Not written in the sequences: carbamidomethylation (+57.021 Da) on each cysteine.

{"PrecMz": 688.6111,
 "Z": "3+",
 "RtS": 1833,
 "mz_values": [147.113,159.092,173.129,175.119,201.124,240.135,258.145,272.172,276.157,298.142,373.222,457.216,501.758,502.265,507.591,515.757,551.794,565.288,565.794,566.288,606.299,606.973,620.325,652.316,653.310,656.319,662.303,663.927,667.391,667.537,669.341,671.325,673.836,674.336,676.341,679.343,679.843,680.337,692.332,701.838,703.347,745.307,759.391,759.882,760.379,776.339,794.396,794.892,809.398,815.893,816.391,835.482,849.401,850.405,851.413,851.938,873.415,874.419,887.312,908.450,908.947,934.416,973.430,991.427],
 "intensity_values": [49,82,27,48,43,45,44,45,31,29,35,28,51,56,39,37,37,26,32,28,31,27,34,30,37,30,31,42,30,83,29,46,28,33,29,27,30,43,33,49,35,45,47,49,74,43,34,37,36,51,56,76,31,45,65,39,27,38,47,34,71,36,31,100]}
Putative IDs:
1. GECHCSVGWGGTNCETPR	confident
Modifications: only the fixed ones; Calculated monoisotopic mass: 2062.8044 Da; Intensity explained: 21%; Backbone bonds with an ion: 9 of 17; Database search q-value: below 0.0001; Stretches of unproven order: G1-G8, G11-T12
Peak identities: 175.119 = y_1, 272.172 = y_2, 373.222 = y_3, 502.265 = y_4, 662.303 = y_5, 776.339 = y_6, 934.416 = y_8, 991.427 = y_9, 887.312 = b_8, 973.430 = y_9-H2O, 159.092 = imm. W

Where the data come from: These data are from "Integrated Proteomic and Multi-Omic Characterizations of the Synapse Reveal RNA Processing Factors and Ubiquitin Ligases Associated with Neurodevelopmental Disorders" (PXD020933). The study covers Homo sapiens and Mus musculus. PSD fractionation (sucrose/Triton/deoxycholate) or antibody immunoprecipitation from cortex lysate; SDS-PAGE, gel slices trypsin-digested, peptides extracted, stage-tip desalting; nanoLC (EASY-nLC1200) on Q Exactive Plus Orbitrap. Digest: trypsin. The technique used to fragment the peptides was HCD.